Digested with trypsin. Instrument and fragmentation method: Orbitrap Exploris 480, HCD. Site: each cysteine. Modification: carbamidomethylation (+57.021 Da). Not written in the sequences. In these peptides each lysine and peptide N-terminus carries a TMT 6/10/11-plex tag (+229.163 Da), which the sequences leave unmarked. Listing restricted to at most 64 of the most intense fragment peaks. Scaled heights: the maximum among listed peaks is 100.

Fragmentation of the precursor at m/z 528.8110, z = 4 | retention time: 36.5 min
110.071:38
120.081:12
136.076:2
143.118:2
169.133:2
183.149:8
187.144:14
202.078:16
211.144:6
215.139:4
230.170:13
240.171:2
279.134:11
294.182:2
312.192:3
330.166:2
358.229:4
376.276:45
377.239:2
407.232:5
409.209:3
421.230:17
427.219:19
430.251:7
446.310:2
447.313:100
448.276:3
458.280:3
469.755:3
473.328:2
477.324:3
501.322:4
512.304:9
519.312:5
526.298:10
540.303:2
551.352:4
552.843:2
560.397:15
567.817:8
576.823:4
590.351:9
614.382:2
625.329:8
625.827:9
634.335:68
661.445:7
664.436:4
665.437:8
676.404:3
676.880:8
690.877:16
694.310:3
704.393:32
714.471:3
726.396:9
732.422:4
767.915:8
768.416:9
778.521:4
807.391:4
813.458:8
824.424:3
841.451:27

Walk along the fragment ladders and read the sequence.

Since the precursor at m/z 528.8110 has charge 4+, its neutral mass is 2111.215 Da.

y ions read from the C-terminal end; the starting point is water plus a proton (19.018):
y1 376.276: +357.258 = K(+229.16)
y2 447.313: +71.037 = A
y3 560.397: +113.084 = L/I
y4 661.445: +101.048 = T
The whole peptide (MH+) lies 1450.78 above the last y ion, matching a gap, left open

Take a proton (1.007) as the start and read the b series from the N-terminus:
b1 377.239: +376.232 = F with the terminal +229.16
b2 448.276: +71.037 = A
b3 519.312: +71.036 = A
b4 590.351: +71.039 = A
b5 704.393: +114.042 = N
b6 841.451: +137.058 = H

From b 841.451, y 661.445 and the neutral mass: 610.33 = a gap, left open

The steps fix FAAANH{610.33}TLAK, where a mass stands for residues that they leave open. Any L could be I.

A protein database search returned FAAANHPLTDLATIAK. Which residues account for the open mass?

The gap of 610.33 is PLTDLA, calculated 610.333.
Its calculated mass is 2111.214 Da, and the precursor gives 2111.215.

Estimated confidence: 0.99
Ion assignments:
mz,ion
376.276,y1 +K
447.313,y2 +A
560.397,y3 +I
661.445,y4 +T
377.239,b1 +F
448.276,b2 +A
519.312,b3 +A
590.351,b4 +A
704.393,b5 +N
841.451,b6 +H
421.230,b6^2+
469.755,b7^2+ +P
526.298,b8^2+ +L
576.823,b9^2+ +T
634.335,b10^2+ +D
690.877,b11^2+ +L
726.396,b12^2+ +A
714.471,y5-H2O
358.229,y5-NH3^2+
824.424,b6-NH3
567.817,b9-H2O^2+
625.329,b10-H2O^2+
625.827,b10-NH3^2+
767.915,b13-H2O^2+
813.458,a6
183.149,PL-CO internal
187.144,LT-CO internal
211.144,PL internal
215.139,LT internal
294.182,PLT-H2O internal
312.192,PLT internal
330.166,LTD internal
427.219,PLTD internal
540.303,PLTDL internal
110.071,Imm-H
120.081,Imm-F
230.170,cleaved tag
768.416,b13-H2O^2+ M+1